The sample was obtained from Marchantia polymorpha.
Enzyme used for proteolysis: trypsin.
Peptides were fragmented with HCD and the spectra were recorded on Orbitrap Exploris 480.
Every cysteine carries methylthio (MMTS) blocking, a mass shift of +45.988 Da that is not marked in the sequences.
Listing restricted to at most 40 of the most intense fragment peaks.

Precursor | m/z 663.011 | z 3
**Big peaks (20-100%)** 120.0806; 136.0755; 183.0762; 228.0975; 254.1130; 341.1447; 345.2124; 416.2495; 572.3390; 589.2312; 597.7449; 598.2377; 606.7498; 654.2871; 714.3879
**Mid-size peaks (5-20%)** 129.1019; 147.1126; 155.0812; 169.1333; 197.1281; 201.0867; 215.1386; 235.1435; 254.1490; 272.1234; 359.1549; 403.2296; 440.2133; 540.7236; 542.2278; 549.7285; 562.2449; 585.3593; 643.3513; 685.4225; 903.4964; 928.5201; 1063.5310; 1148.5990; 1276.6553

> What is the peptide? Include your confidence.
[Acetyl]-ASASVGPVGAGSTSMLGVAPTK
Estimated confidence: 99%
Alternatives: n/a

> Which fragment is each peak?
y1-H2O (129.1019), y1 (147.1126), b2-H2O (183.0762), b2 (201.0867), b3-H2O (254.1130), VGP internal (254.1490), b3 (272.1234), b4-H2O (341.1447), y3 (345.2124), b4 (359.1549), y4 (416.2495), b5-H2O (440.2133), y6 (572.3390), y7 (685.4225), y9 (903.4964), y12 (1148.5990), y14 (1276.6553)

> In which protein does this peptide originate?
non-specific serine/threonine protein kinase (Mp_7g04170, A0AAF6BW00), residues 57 to 78; it is shared, with other genes numbering 1.